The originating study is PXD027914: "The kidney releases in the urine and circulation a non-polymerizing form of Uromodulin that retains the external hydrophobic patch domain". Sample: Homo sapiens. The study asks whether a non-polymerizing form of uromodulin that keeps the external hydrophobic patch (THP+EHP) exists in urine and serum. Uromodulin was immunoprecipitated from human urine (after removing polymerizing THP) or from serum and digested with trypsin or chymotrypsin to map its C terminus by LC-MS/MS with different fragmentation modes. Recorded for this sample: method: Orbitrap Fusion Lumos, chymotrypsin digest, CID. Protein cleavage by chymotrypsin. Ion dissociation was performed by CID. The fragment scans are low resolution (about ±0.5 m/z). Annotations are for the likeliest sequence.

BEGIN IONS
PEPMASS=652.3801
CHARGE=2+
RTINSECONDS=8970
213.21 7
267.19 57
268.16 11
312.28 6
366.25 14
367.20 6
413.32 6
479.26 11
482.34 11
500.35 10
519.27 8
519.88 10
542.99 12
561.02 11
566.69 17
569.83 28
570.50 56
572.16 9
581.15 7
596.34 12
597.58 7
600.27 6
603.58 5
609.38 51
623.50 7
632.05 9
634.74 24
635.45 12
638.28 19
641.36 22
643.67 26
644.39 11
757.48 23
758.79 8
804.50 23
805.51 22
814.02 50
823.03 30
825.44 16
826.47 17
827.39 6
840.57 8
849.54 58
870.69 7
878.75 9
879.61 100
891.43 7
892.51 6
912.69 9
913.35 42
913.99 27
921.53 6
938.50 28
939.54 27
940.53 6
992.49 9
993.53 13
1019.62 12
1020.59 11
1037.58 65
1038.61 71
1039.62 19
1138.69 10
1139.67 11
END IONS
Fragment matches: 267.19 y2 +TF, 366.25 y3 +V, 479.26 y4 +L, 804.50 y7 +PDL, 891.43 y8 +S, 992.49 y9 +T, 213.21 b2 +IV, 312.28 b3 +V, 413.32 b4 +T, 500.35 b5 +S, 825.44 b8 +PDL, 938.50 b9 +L, 1037.58 b10 +V, 1138.69 b11 +T, 482.34 b5-H2O, 921.53 b9-NH3, 1019.62 b10-H2O
Hits:
#1 IVVTSPDLLVTF | 99%
Formula: C62H102N12O18; Calculated mass: 1302.7435 Da; Precursor error: +1.6 ppm; Share of listed intensity explained: 24%; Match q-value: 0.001; Precursor neutral mass: 1302.746 Da; Order not shown by the fragments: I1-V2, P6-L8